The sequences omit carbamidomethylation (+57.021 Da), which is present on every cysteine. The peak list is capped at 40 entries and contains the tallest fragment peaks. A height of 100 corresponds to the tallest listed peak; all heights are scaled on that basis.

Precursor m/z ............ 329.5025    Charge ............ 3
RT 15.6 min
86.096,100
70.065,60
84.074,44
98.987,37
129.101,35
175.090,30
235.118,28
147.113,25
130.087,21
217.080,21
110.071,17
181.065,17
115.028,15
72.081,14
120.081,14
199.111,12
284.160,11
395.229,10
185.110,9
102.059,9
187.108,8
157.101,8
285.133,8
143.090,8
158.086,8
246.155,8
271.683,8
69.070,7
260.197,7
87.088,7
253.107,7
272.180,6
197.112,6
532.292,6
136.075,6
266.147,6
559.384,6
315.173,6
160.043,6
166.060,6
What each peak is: 70.065: immonium P; 86.096: immonium L/I; 110.071: immonium H; 120.081: immonium F; 129.101: y1-H2O; 130.087: y1-NH3; 147.113: y1; 315.173: y5++; 395.229: y3; 532.292: y4
First choice: IDEPHFTK 99%
Modified residues: none
Molecular formula: C45H67N11O14
Calculated mass: 985.4869 Da
Error: -1.2 ppm
Matched intensity: 44%
Bond coverage: 4 of 7
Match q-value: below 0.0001

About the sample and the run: Sample source (organism): Mus musculus. Recorded for this sample: strain: C57BL/6J; material: retina; extract: global proteome (no glycan enrichment). The proteins were cleaved with trypsin. The mass spectrometer was LTQ Orbitrap Velos.